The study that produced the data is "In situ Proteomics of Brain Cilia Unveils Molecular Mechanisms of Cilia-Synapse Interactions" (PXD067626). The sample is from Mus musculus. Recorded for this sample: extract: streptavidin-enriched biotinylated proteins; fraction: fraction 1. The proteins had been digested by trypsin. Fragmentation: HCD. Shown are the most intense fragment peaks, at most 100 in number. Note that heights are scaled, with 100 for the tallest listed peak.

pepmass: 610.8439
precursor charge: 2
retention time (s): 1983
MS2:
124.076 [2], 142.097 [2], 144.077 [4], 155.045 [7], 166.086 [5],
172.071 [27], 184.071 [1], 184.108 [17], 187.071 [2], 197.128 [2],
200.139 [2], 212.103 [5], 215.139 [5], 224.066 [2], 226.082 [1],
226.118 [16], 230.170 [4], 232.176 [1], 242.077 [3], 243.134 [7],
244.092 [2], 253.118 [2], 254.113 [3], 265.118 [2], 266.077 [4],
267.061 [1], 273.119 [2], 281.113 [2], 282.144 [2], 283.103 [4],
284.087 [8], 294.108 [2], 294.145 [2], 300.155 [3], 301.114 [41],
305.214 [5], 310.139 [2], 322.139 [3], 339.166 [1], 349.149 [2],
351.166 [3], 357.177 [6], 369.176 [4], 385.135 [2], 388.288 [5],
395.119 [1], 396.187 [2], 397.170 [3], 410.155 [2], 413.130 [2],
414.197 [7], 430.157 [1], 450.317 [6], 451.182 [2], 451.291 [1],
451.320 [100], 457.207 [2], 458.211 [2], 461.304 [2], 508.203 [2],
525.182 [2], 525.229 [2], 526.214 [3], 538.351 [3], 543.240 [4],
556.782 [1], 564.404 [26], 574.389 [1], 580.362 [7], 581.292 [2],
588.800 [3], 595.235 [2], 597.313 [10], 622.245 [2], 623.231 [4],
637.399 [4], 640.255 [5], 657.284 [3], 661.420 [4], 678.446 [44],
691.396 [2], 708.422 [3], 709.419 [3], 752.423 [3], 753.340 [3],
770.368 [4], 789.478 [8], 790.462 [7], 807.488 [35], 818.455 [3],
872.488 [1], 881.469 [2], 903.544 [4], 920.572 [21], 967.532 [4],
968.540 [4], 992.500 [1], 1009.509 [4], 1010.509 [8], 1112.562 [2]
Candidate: NEAVENIK[TMTpro] [98%]
Theoretical neutral mass: 1219.6733 Da
Mass error: -0.0 ppm
Bond coverage: 5 of 7
Source protein: Inactive phospholipase C-like protein 1 (Plcl1, Q3USB7)
Location: 1047-1054
Identified fragments: 226.082 [b2-H2O], 244.092 [b2], 282.144 [internal-EAV-H2O], 300.155 [internal-EAV], 305.214 [tag ion], 339.166 [internal-ENI-H2O], 357.177 [internal-ENI], 396.187 [b4-H2O], 397.170 [b4-NH3], 414.197 [b4], 451.320 [y1], 525.229 [b5-H2O], 526.214 [b5-NH3], 543.240 [b5], 564.404 [y2], 640.255 [b6-NH3], 657.284 [b6], 661.420 [y3-NH3], 678.446 [y3], 753.340 [b7-NH3], 770.368 [b7], 789.478 [y4-H2O], 790.462 [y4-NH3], 807.488 [y4]